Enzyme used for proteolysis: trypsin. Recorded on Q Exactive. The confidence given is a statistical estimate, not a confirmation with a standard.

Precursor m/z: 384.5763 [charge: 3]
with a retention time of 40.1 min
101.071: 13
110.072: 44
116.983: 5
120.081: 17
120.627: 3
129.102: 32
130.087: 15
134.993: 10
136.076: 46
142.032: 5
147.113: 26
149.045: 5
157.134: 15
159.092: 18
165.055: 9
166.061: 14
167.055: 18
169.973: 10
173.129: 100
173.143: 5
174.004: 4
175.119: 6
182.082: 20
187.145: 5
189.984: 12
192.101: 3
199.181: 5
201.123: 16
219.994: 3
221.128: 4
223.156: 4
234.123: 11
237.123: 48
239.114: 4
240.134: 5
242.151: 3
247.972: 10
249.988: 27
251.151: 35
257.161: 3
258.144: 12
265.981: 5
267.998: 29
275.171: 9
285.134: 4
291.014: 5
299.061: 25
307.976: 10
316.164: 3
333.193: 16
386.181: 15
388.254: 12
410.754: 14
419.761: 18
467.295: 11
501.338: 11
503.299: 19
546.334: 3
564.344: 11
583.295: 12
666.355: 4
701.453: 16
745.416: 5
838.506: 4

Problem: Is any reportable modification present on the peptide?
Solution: No, none.

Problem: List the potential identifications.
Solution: SLIHTVLLQK
Confidence: near certain

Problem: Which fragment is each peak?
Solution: 101.071 (imm(Q)), 110.072 (imm(H)), 129.102 (y1-H2O), 130.087 (y1-NH3), 147.113 (y1), 173.129 (a2), 201.123 (b2), 257.161 (y2-H2O), 258.144 (y2-NH3), 275.171 (y2), 388.254 (y3), 410.754 (y7-H2O(2+)), 419.761 (y7(2+)), 467.295 (y8-H2O(2+)), 501.338 (y4), 503.299 (b9(2+)), 701.453 (y6), 838.506 (y7)

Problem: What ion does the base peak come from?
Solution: That peak, m/z 173.129, is a2: the first 2 residues (SL), charge 1+, minus CO.

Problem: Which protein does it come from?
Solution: F-box/LRR-repeat protein 18 (FBXL18, Q96ME1), residues 67 to 76.